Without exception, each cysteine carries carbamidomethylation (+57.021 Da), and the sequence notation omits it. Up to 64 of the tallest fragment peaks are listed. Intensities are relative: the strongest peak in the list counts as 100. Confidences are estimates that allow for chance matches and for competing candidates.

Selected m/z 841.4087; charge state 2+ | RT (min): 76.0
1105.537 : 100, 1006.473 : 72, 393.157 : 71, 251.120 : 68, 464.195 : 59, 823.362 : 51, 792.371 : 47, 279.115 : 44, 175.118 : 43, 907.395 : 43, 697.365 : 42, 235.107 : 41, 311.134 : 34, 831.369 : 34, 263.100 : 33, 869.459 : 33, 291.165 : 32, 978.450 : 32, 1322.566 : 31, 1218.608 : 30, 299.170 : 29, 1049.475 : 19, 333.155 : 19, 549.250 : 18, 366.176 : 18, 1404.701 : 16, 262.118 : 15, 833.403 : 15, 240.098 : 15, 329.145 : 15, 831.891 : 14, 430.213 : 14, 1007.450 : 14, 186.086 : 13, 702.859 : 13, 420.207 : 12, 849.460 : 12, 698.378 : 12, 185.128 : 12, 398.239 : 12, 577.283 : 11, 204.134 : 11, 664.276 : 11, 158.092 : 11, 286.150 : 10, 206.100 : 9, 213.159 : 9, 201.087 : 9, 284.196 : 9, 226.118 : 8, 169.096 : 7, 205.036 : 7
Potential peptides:
1) MFNALVVDKDEESGK	almost certain, 99%
PTMs: none; Calculated mass: 1680.8029 Da; Mass error: -0.0 ppm; Intensity explained: 56%; Bonds covered: 12 of 14; Taxon: Ruegeria pomeroyi; Residues whose order the peaks leave open: M1-F2, G14-K15
Fragment ions:
158.092,internal NA-28
185.128,internal AL
186.086,internal NA
204.134,y2
213.159,internal LV
251.120,a2
262.118,internal FN
279.115,b2
284.196,internal ALV
291.165,y3
299.170,internal NAL
333.155,internal FNA
393.157,b3
398.239,internal NALV
420.207,y4
464.195,b4
549.250,y5
577.283,b5
664.276,y6
792.371,y7
907.395,y8
1006.473,y9
1105.537,y10
1218.608,y11

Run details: Species listed for the study: Alteromonas macleodii and Ruegeria pomeroyi DSS-3. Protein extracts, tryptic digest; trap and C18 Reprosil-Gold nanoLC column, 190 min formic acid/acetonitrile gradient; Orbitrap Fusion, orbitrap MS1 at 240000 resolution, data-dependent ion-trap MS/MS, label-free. Sample details: strain: DSS-3; material: cells; medium: acetate. Proteins were proteolysed with trypsin. Acquisition instrument: Orbitrap Fusion.